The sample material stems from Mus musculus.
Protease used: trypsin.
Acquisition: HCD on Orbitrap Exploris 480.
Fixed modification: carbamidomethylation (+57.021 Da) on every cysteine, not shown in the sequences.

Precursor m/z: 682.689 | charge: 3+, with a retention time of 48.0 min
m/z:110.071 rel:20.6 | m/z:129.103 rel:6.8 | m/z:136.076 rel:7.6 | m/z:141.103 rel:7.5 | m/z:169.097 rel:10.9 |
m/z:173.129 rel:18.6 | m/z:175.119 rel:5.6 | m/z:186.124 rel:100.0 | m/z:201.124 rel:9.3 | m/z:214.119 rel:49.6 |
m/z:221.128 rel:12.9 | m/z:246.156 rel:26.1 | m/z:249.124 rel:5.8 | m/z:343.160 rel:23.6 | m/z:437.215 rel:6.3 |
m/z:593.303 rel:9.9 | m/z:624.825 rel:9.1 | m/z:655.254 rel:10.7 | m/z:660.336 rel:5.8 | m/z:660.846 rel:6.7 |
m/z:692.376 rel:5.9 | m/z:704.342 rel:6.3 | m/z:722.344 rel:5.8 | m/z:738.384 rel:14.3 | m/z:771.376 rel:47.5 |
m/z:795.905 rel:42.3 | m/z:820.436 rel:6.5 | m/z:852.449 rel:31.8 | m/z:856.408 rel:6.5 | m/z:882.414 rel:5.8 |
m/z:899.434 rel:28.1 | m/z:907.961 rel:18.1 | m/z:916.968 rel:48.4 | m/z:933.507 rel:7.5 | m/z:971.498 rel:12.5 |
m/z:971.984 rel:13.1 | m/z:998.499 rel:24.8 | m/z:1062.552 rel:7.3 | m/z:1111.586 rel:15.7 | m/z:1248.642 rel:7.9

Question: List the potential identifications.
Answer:
1. NVELN(deam)GVAHLVQPNQADAR (strong, 90%)

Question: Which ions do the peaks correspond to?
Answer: 175.119 y1, 246.156 y2, 771.376 y7, 899.434 y8, 998.499 y9, 1111.586 y10, 1248.642 y11, 624.825 y11(2+), 660.336 y12(2+), 738.384 y14(2+), 795.905 y15(2+), 852.449 y16(2+), 916.968 y17(2+), 214.119 b2, 343.160 b3, 882.414 y8-17, 907.961 y17-18(2+), 186.124 a2, 110.071 Imm-H